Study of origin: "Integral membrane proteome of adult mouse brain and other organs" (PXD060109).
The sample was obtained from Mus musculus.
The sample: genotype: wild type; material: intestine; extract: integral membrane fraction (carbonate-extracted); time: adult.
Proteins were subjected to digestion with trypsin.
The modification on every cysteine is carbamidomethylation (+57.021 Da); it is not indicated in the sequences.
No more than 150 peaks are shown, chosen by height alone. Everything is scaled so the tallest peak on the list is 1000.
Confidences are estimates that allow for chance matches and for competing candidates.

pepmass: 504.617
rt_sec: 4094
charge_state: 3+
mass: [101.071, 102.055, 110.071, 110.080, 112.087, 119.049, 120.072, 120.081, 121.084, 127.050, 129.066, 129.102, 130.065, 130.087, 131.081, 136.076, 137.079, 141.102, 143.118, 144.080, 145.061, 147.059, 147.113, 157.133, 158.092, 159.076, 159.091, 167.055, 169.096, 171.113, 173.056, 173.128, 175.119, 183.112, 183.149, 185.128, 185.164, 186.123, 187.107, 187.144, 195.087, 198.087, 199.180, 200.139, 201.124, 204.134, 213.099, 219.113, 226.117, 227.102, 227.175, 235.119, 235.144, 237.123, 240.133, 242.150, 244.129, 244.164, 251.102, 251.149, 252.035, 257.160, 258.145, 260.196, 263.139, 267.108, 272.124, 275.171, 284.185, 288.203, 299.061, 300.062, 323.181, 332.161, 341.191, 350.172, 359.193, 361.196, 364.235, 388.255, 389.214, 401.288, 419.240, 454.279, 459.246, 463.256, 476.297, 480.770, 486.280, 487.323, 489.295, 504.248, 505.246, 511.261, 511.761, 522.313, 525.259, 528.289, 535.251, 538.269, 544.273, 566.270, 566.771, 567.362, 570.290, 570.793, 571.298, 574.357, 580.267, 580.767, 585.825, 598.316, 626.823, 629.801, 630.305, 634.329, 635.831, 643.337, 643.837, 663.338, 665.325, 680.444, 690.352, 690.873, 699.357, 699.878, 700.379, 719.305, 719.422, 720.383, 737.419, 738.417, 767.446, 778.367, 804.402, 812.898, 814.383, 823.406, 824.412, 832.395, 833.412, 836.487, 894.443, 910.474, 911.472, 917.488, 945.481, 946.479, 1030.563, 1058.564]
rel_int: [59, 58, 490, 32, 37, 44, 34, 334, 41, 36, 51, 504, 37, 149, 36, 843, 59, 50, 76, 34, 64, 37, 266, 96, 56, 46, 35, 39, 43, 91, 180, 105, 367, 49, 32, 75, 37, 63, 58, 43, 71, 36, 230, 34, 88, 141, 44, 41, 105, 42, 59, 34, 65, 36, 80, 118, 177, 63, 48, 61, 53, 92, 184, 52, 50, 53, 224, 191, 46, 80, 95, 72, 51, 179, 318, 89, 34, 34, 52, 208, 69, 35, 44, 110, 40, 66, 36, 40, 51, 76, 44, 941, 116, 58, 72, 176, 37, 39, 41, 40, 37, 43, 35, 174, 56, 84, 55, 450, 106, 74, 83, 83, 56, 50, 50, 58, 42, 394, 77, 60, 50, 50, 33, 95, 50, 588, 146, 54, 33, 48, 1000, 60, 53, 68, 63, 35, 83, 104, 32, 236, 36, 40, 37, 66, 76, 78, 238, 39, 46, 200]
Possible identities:
#1 ILDRCSSILLHGK - 99%
Modified residues: only the fixed ones | Calculated mass: 1510.8290 Da | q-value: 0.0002 | Protein: Sodium/potassium-transporting ATPase subunit alpha-1 (Atp1a1, Q8VDN2) | Position in protein: 514-526 | Organism: Mus musculus | Residues whose order the peaks leave open: R4-S7
Fragment annotation: y1 147.113 | y2 204.134 | y3 341.191 | y4 454.279 | y5 567.362 | y5²⁺ 284.185 | y6 680.444 | y10²⁺ 585.825 | y11²⁺ 643.337 | y12²⁺ 699.878 | b2 227.175 | b7 832.395 | b8 945.481 | b9 1058.564 | y1-H2O 129.102 | y1-NH3 130.087 | y2-H2O 186.123 | y2-NH3 187.107 | y3-H2O 323.181 | y8-NH3²⁺ 419.240 | y11-H2O²⁺ 634.329 | y12-H2O²⁺ 690.873 | b7-H2O 814.383 | a2 199.180 | a7 804.402 | a8 917.488 | a9 1030.563 | internal LLH 364.235 | imm H 110.071 | imm R-NH3 112.087 | y11²⁺ iso1 643.837 | y12²⁺ iso1 700.379 | b8 iso1 946.479